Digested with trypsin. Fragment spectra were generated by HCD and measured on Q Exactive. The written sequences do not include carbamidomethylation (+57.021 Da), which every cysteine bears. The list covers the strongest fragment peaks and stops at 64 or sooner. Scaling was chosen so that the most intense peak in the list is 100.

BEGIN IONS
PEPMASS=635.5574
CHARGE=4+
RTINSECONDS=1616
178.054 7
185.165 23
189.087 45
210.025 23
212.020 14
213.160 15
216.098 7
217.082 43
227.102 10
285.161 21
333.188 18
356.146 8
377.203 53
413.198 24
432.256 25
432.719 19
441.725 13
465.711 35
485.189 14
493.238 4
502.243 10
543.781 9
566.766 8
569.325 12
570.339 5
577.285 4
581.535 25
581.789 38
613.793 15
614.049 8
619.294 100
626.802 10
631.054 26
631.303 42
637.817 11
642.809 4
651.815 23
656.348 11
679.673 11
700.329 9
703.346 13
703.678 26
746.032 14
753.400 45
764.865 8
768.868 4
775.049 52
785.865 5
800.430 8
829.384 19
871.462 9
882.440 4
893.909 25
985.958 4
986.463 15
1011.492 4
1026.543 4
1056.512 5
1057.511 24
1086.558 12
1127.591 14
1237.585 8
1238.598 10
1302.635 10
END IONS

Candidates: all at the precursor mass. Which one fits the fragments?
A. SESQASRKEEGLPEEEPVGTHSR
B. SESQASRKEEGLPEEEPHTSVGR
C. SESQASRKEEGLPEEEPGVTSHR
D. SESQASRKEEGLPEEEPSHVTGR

Option D, SESQASRKEEGLPEEEPSHVTGR. Ion matches (b and y): 22 for A, 22 for B, 22 for C and 26 for D.

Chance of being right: 0.99
Fragment assignments: a2 189.09 | internal SQ 216.10 | b2 217.08 | internal PE 227.10 | y5²⁺ 285.16 | y3 333.19 | internal PEE 356.15 | y7²⁺ 377.20 | y11³⁺ 413.20 | y4 432.26 | y8-H2O²⁺ 432.72 | y8²⁺ 441.73 | internal PEEE 485.19 | b9-H2O²⁺ 493.24 | b9²⁺ 502.24 | b10²⁺ 566.77 | y21⁴⁺ 581.54 | y21⁴⁺ isotope 581.79 | y22⁴⁺ 613.79 | y22⁴⁺ isotope 614.05 | y11²⁺ 619.29 | precursor-H2O⁴⁺ 631.05 | precursor-NH3⁴⁺ 631.30 | b12-H2O²⁺ 642.81 | b12²⁺ 651.82 | y6 656.35 | y18³⁺ 679.67 | y19³⁺ 703.35 | y19³⁺ isotope 703.68 | y20³⁺ 746.03 | y7 753.40 | b14²⁺ 764.87 | y14²⁺ 768.87 | y21³⁺ 775.05 | b15²⁺ 829.38 | y8 882.44 | b16²⁺ 893.91 | b18²⁺ 985.96 | b9-NH3 986.46 | y9 1011.49 | y11 1237.59 | y11 isotope 1238.60 | b12 1302.64